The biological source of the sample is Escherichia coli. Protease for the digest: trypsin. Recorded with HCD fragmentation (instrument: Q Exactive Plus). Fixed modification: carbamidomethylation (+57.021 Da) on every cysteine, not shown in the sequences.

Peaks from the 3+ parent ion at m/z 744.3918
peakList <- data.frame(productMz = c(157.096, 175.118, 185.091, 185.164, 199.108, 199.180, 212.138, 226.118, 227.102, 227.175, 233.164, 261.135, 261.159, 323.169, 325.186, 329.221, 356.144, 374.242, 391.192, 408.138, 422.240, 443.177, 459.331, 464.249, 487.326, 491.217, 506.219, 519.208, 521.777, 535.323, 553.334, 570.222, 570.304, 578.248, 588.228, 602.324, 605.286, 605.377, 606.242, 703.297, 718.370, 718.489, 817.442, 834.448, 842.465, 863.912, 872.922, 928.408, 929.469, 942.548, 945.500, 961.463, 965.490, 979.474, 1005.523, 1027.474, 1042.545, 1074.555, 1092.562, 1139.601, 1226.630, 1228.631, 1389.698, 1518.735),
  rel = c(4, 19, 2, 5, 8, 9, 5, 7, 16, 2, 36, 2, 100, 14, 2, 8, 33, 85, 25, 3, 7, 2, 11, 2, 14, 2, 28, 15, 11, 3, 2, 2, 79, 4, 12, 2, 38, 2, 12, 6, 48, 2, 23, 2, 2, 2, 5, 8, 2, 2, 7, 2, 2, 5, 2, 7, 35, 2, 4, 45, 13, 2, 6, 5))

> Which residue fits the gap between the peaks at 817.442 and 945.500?
Gap: 128.058 | Match: glutamine (Q) | Residue mass: 128.059

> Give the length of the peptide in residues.
The peptide has 19 residues.

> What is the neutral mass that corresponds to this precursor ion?
Neutral mass: 2230.154 Da; formula: (m/z − 1.00728) × 3.

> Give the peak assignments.
y1 175.12
y3 391.19
y4 506.22
y5 605.29
y6 718.37
y7 817.44
y8 945.50
y9 1042.55
y9(2+) 521.78
y10 1139.60
y10(2+) 570.30
y11 1226.63
y12 1389.70
y13 1518.74
y15(2+) 872.92
y16(2+) 929.47
b2 261.16
b3 374.24
b4 487.33
b7 842.47
b8 1005.52
b9 1092.56
y8-H2O(2+) 464.25
y15-H2O(2+) 863.91
b9-H2O 1074.56
a2 233.16
a4 459.33
internal SP-CO 157.10
internal SP 185.09
internal PE-CO 199.11
internal LI-CO 199.18
internal PQ 226.12
internal PE 227.10
internal LI 227.18
internal PPQ 323.17
internal PQV 325.19
internal PEE 356.14
internal PPQV 422.24
internal PEEY 519.21
internal PPQVL 535.32
internal PEEYS 606.24

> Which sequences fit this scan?
LFLIPEEYSPPQVLVDTDR - very high, 99%

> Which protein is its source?
Glucans biosynthesis glucosyltransferase H (mdoH, P62518), residues 715 to 733.